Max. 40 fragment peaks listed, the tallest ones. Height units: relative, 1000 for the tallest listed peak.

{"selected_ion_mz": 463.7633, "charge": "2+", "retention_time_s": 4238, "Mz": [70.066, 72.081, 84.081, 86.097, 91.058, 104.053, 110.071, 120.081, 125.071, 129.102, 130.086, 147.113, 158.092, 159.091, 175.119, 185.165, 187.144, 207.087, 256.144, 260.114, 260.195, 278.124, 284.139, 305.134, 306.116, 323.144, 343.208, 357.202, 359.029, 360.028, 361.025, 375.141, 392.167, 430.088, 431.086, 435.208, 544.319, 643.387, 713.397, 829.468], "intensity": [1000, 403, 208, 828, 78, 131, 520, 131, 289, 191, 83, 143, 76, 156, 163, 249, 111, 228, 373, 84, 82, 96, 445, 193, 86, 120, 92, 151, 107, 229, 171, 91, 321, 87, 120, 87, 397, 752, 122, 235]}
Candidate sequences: {"PWVGVVNR": "98%"}
Formula: C43H67N13O10
Mass error: -1.4 ppm
Cleavages seen: 4 of 7
Neutral mass: 925.512 Da
Peptide ends: one end was not made by the enzyme
Explained peaks: 70.066 Imm-P, 643.387 y6, 284.139 b2, 72.081 Imm-V, 544.319 y5, 256.144 a2, 829.468 y7, 175.119 y1, 159.091 Imm-W, 158.092 y1-NH3

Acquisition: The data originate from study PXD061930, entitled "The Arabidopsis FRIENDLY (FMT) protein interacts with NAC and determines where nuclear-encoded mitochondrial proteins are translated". Organism: Arabidopsis thaliana. Sample details: material: seedlings; time: 8 days growth, 6 h biotin labelling; medium: liquid medium; extract: streptavidin-purified biotinylated proteins, on-bead trypsin digest. Cleaved with trypsin. The peptides were measured on Q Exactive Plus.